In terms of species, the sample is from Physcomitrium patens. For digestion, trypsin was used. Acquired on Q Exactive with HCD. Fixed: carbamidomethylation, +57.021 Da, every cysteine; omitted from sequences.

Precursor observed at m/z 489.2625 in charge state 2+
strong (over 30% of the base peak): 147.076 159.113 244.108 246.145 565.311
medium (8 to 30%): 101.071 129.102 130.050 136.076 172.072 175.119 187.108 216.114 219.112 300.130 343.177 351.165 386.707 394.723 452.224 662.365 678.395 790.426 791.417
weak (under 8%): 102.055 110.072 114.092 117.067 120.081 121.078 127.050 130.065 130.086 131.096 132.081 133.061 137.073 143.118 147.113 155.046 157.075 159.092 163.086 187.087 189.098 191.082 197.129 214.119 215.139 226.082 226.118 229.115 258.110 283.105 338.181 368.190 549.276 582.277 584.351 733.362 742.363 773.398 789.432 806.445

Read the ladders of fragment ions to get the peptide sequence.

Since the precursor at m/z 489.2625 has charge 2+, its neutral mass is 976.510 Da.

y series (read from the C-terminus; start 19.018, water plus a proton):
y1 175.119: +156.101 = R
y2 338.181: +163.062 = Y
y3 452.224: +114.043 = N
y4 565.311: +113.087 = L/I
y5 678.395: +113.084 = L/I
y6 806.445: +128.050 = Q
Subtracting the last y ion from MH+: 171.07 = tentatively G + N, order unknown

Series: b; read from: N-terminus; start: a proton (1.007):
b2 172.072: +171.065 = tentatively G + N, order unknown
b3 300.130: +128.058 = Q

Result: [171.065 Da]QLLNYR, incomplete where a mass is shown. Mass does not tell L from I, so L stands for either.

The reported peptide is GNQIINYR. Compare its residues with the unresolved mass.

The gap of 171.065 is GN, calculated 171.064.
The whole peptide comes to 976.509 Da, against 976.510 measured.

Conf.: very strong, 99%
Fragment assignments:
101.071,imm Q
136.076,imm Y
155.046,b2-NH3
172.072,b2
175.119,y1
283.105,b3-NH3
300.130,b3
338.181,y2
452.224,y3
565.311,y4
678.395,y5
789.432,y6-NH3
806.445,y6